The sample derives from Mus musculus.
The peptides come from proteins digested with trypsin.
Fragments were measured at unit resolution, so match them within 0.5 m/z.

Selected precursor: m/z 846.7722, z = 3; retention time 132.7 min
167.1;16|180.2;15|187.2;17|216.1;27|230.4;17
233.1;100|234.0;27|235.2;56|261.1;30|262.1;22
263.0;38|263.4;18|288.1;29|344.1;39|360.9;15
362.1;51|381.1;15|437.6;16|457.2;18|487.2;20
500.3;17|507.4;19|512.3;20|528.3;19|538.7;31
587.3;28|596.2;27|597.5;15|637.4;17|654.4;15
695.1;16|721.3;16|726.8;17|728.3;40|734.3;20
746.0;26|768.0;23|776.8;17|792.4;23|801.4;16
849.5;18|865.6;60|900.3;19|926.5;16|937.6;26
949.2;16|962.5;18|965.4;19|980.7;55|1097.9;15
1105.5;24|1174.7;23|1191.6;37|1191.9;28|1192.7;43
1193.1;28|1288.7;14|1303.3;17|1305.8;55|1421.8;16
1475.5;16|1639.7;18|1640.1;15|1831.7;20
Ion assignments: y7+ 865.6 | a2+ 235.2 | y8+ 980.7 | y11+ 1305.8 | y6+ 728.3 | b2+ 263.0 | y10+ 1191.6 | y2+ 288.1 | y10-H2O++ 587.3 | b7+ 900.3 | y8-H2O+ 962.5 | y12++ 726.8 | y13++ 776.8 | y4+ 500.3 | y16-H2O++ 949.2
Peptide: YVPYTLYSVFNPNN(+0.98)HDLVLIR
Estimated probability: 0.85
Other contenders: YVPYTLYSVFNPN(+0.98)NHDLVLIR [0.15]
PTMs: deamidation on N14
Formula: C120H176N28O33
Calculated monoisotopic mass: 2537.2955 Da
Bonds covered: 11 of 20
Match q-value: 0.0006
Protein's organism: Mus musculus